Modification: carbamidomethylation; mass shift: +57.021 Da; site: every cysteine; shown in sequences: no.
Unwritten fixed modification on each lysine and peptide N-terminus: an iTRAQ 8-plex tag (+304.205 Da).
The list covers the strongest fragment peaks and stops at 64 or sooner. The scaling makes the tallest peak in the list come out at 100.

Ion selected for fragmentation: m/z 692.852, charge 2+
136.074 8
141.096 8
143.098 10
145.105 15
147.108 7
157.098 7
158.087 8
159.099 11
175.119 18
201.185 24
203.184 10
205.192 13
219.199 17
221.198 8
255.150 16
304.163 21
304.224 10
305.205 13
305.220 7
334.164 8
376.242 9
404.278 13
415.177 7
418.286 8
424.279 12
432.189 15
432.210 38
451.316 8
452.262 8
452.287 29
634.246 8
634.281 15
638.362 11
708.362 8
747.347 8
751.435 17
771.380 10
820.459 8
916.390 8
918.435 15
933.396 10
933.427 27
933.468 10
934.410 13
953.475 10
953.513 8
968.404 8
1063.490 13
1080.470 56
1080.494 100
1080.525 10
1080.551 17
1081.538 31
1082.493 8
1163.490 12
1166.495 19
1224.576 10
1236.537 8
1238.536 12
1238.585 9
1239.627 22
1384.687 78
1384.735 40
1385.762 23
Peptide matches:
* FWLSDCPR (prob. 0.98)
Modifications: only the fixed ones; Matched intensity: 20%; Cleavages seen: 5 of 7; From protein: Ankyrin 1 (ANK1, A0ABI8A0S6); Residues whose order the peaks leave open: S4-D5, C6-P7
Labelled peaks:
- 175.119: y1+
- 255.150: y2-NH3+
- 415.177: y3-NH3+
- 424.279: a1+
- 432.210: y3+
- 452.287: b1+
- 638.362: b2+
- 747.347: y6+
- 751.435: b3+
- 820.459: b4-H2O+
- 916.390: y7-NH3+
- 933.427: y7+
- 953.513: b5+

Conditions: The origin of the sample is Felis catus. Sample conditions: time: 7 days post-infection. Proteins were cut into peptides with trypsin. The mass spectrometer was TripleTOF 5600.